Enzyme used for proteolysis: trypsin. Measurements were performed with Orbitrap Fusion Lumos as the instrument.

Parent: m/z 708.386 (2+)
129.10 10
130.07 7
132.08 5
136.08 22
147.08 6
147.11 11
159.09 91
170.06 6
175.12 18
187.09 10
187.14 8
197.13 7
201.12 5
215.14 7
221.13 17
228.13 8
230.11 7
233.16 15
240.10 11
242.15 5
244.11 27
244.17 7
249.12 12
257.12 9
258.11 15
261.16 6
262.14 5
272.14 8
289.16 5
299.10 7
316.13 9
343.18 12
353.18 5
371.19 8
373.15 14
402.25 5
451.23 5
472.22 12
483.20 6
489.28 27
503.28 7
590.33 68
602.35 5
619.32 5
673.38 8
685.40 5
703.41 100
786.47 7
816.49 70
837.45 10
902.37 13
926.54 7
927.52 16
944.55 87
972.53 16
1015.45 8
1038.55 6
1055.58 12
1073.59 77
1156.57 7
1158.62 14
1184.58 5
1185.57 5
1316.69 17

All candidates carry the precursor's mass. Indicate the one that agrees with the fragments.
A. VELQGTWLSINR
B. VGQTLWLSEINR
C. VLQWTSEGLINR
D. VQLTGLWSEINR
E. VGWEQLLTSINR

E, peptide VGWEQLLTSINR. Number of matched b and y ions: 5 for A, 4 for B, 4 for C, 5 for D and 12 for E.

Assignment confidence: very high, 99%
Ion assignments: 175.12 -> y1, 289.16 -> y2, 402.25 -> y3, 489.28 -> y4, 590.33 -> y5, 703.41 -> y6, 816.49 -> y7, 944.55 -> y8, 1073.59 -> y9, 1316.69 -> y11, 343.18 -> b3, 472.22 -> b4, 272.14 -> y2-NH3, 685.40 -> y6-H2O, 926.54 -> y8-H2O, 927.52 -> y8-NH3, 1055.58 -> y9-H2O, 129.10 -> a2, 187.14 -> int(LT-CO), 197.13 -> int(LT-H2O), 201.12 -> int(SI), 215.14 -> int(LT), 228.13 -> int(IN), 230.11 -> int(EQ-CO), 240.10 -> int(EQ-H2O), 242.15 -> int(QL), 244.11 -> int(GW), 258.11 -> int(EQ), 316.13 -> int(WE), 353.18 -> int(EQL-H2O), 371.19 -> int(EQL), 373.15 -> int(GWE), 159.09 -> imm(W)